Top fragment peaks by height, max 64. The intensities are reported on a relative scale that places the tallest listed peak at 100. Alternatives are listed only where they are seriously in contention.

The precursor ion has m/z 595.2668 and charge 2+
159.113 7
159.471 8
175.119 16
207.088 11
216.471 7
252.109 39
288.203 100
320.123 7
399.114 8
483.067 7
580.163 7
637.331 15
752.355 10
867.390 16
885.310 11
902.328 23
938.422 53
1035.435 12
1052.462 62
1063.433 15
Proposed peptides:
1) HNADDFSDIR: 99%
Elemental formula: C49H72N16O19 | Theoretical neutral mass: 1188.5160 Da | Share of listed intensity explained: 82% | Cleavages seen: 7 of 9 | Source protein: Uncharacterized protein (BV898_07369, A0A1W0WTK9) | Observed mass: 1188.519 Da | Stretches of unproven order: F6-D8
What each peak is:
y2 288.20
y9 1052.46
y8 938.42
b2 252.11
b8 902.33
y7 867.39
y1 175.12
y5 637.33
y9-NH3 1035.44
b8-NH3 885.31
y6 752.36

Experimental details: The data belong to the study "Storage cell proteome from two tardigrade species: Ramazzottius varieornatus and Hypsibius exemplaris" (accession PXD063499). Species in the dataset: Ramazzottius varieornatus and Hypsibius exemplaris. Sample details: material: storage cells; treatment: starved 48 h. The peptides come from proteins digested with trypsin. Mass spectrometer Orbitrap Exploris 480, fragmentation HCD.